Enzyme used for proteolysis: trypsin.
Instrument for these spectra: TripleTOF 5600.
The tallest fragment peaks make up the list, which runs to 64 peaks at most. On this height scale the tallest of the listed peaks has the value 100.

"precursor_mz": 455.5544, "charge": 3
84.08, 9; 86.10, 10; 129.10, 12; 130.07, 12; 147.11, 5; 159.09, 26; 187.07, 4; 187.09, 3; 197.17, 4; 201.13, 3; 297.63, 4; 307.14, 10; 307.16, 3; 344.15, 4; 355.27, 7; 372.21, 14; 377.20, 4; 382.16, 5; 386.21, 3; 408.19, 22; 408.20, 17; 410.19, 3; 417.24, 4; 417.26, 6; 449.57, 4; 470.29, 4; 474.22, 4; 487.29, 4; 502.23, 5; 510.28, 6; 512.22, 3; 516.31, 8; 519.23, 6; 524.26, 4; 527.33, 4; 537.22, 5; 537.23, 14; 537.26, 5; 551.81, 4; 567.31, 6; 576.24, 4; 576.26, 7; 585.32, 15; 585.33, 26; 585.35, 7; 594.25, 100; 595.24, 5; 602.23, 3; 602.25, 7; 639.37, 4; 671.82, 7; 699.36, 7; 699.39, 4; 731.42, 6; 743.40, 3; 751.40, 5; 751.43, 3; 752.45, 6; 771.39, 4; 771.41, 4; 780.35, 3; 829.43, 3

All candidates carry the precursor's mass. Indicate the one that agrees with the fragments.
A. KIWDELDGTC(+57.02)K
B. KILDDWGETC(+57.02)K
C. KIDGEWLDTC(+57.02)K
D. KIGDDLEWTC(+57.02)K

Answer: B

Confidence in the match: 0.99
Interpreted peaks: {"86.10": "imm L/I", "129.10": "y1-H2O", "147.11": "y1", "159.09": "imm W", "297.63": "y5^2", "307.14": "y2", "344.15": "internal-LDD", "355.27": "b3", "377.20": "b6-H2O^2", "382.16": "y6-NH3^2", "386.21": "b6^2", "408.19": "y3", "470.29": "b4", "519.23": "y4-H2O", "537.23": "y4", "567.31": "b5-H2O", "576.24": "y5-H2O", "585.33": "b5", "594.25": "y5", "743.40": "a6", "771.41": "b6", "780.35": "y6"}